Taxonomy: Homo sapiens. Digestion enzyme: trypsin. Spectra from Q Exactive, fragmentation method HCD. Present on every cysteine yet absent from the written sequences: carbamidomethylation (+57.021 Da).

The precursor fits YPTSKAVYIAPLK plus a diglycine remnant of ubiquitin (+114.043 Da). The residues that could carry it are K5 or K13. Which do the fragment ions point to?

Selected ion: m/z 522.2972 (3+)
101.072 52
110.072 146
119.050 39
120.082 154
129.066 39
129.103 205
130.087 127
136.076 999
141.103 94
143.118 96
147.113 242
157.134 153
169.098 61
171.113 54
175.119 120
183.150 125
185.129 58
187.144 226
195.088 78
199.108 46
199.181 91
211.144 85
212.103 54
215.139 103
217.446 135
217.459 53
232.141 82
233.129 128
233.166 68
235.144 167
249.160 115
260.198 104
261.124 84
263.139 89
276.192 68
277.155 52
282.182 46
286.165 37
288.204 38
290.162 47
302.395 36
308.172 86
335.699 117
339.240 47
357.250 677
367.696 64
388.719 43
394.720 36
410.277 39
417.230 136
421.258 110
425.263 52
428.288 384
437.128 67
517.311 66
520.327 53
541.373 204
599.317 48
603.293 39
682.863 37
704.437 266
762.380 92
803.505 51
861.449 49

y3 at 357.250, y4 at 428.288 and y6 at 704.437 can be explained by K5 but not by K13. YPTSK(gg)AVYIAPLK, modified at K5.

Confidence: 0.99
Matched peaks:
mz,ion
147.113,y1
260.198,y2
357.250,y3
428.288,y4
541.373,y5
704.437,y6
803.505,y7
261.124,b2
762.380,b6
861.449,b7
129.103,y1-H2O
130.087,y1-NH3
339.240,y3-H2O
410.277,y4-H2O
233.129,a2
141.103,int(AP-CO)
143.118,int(AV-CO)
157.134,int(IA-CO)
169.098,int(AP)
171.113,int(AV)
183.150,int(PL-CO)
185.129,int(IA)
199.108,int(PT)
211.144,int(PL)
235.144,int(VY-CO)
249.160,int(YI-CO)
263.139,int(VY)
277.155,int(YI)
282.182,int(IAP)
599.317,int(PTSK(gg)A)
136.076,immonium Y
Probably mixed in: HGLLVPNNTTDQELQHIR (4+, m/z 522.03): y1 175.119, b2 195.088, y2 288.204, b3 308.172, b4 421.258, y3 425.263, b5 520.327